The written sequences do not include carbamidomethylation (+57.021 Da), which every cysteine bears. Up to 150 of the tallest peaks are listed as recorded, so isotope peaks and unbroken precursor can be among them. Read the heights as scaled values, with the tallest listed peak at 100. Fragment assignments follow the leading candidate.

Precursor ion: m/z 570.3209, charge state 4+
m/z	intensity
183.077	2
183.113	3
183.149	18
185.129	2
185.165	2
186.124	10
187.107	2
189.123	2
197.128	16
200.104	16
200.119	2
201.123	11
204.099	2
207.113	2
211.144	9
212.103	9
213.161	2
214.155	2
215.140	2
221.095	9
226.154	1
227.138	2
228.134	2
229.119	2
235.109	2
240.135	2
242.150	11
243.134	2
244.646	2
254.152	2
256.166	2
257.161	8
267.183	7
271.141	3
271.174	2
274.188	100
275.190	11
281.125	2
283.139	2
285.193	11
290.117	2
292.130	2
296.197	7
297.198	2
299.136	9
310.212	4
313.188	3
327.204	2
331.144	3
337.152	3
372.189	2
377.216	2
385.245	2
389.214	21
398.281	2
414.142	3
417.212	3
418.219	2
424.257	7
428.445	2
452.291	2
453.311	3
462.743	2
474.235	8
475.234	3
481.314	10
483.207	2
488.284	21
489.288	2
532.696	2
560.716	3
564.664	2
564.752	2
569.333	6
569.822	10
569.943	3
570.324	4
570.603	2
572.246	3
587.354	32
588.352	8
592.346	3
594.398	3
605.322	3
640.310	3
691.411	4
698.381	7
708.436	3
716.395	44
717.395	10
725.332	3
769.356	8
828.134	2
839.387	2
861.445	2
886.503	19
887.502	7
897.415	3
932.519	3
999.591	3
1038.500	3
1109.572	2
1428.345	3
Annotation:
* 274.188 = y2
* 389.214 = y3
* 488.284 = y4
* 244.646 = y4(2+)
* 587.354 = y5
* 716.395 = y6
* 886.503 = y8
* 999.591 = y9
* 186.124 = b2
* 285.193 = b3
* 481.314 = b5
* 594.398 = b6
* 708.436 = b7
* 257.161 = y2-NH3
* 372.189 = y3-NH3
* 698.381 = y6-H2O
* 267.183 = b3-H2O
* 183.113 = b4-NH3(2+)
* 691.411 = b7-NH3
* 570.324 = prec(4+)
* 185.129 = int. AL
* 185.165 = int. VI-CO
* 197.128 = int. VP
* 201.123 = int. EV-CO
* 212.103 = int. NP
* 213.161 = int. VI
* 215.140 = int. IE-CO
* 228.134 = int. IN
* 229.119 = int. EV
* 242.150 = int. ALG
* 243.134 = int. IE
* 256.166 = int. AAL
* 281.125 = int. PNS-H2O
* 290.117 = int. SMA
* 296.197 = int. VPV
* 299.136 = int. PNS
* 310.212 = int. PVI
* 313.188 = int. AALG
* 327.204 = int. VIN
* 424.257 = int. PVIN
* 275.190 = y2 M+1
* 297.198 = int. VPV M+1
* 489.288 = y4 M+1
* 717.395 = y6 M+1
* 887.502 = y8 M+1
Best candidate: GKVPVINPNSMAALGIEVVDVR
ID confidence: 0.99
Modifications: none
Explained intensity: 68%
Backbone bonds with an ion: 12 of 21
Measured neutral mass: 2277.254 Da
Order not fixed by the main ion series: G1-K2, P4-V5, P8-A13, G15-I16, V21-R22

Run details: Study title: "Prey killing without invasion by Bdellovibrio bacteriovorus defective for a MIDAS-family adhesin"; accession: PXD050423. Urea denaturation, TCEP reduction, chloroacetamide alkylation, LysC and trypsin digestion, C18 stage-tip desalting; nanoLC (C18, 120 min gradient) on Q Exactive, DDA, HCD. Conditions of this sample: organism: Escherichia coli prey with Bdellovibrio bacteriovorus predator; strain: B. bacteriovorus HD100 Δbd0875 on E. coli S17-1; material: empty bdelloplasts enriched by Percoll gradient; genotype: predator deletion of bd0875 (MIDAS adhesin). Proteolysis was carried out with trypsin. Which instrument and fragmentation? Q Exactive and HCD.